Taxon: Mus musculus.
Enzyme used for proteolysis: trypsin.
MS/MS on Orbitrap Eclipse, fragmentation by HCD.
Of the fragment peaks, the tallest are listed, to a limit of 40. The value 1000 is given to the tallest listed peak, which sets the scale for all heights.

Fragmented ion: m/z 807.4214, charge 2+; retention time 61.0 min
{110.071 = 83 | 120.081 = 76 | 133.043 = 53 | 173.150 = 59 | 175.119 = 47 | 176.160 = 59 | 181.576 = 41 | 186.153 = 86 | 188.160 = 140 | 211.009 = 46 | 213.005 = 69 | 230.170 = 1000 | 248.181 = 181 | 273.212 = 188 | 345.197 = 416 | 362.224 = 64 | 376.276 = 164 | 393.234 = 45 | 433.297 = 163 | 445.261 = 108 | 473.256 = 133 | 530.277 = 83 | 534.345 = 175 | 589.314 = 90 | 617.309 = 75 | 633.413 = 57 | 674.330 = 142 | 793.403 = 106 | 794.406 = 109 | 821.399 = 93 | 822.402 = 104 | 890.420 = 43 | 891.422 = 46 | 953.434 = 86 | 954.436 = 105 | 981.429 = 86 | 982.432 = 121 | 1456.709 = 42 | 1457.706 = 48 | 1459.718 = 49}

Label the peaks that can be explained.
230.170 is tag ion, 345.197 is b(1), 534.345 is y(3), 376.276 is y(1), 433.297 is y(2), 674.330 is b(5), 473.256 is b(2), 794.406 is a(6) isotope, 445.261 is a(2), 793.403 is a(6), 821.399 is b(6), 589.314 is a(4), 953.434 is a(7), 981.429 is b(7), 530.277 is b(3), 120.081 is imm(F), 617.309 is b(4), 633.413 is y(4), 133.043 is imm(C(cam))

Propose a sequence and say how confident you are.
{"(tmt)-DQGSGFC(cam)VTGK(tmt)": "very high"}

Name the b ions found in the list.
b1, b2, b3, b4, b5, b6 and b7.

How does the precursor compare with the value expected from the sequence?
The theoretical m/z is 807.4215, which gives an error of -0.1 ppm.